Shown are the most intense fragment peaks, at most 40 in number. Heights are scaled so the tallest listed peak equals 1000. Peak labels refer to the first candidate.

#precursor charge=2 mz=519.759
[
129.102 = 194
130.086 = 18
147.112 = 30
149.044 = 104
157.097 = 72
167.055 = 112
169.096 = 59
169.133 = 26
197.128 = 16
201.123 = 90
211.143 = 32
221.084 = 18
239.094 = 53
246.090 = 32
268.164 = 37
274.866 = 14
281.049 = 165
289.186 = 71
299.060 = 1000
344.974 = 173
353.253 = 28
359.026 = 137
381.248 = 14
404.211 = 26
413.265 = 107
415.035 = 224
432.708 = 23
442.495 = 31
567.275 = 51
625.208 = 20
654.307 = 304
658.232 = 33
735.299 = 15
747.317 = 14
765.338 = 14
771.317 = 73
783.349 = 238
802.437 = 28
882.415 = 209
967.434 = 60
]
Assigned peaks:
- y1, 147.112
- y3, 289.186
- y4, 404.211
- y5, 567.275
- y6, 654.307
- y7, 783.349
- y8, 882.415
- b2, 157.097
- y1-NH3, 130.086
- y2-NH3, 201.123
- y7-H2O, 765.338
- y8-H2O(2+), 432.708
- a2, 129.102
Sequence: GVVESYDAAK
ID confidence: 99%
Mods: none
Calculated mass: 1037.5029 Da
Share of listed intensity explained: 34%
Backbone bonds with an ion: 7 of 9
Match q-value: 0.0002
Order not fixed by the main ion series: G1-V2

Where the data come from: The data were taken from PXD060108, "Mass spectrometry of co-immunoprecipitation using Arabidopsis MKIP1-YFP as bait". The sample comes from Arabidopsis thaliana. Experimental condition: strain: Col-0; extract: anti-YFP co-immunoprecipitate. The peptides come from proteins digested with trypsin. Run on Q Exactive. Charge deconvolution was applied to those fragments whose charge was readable.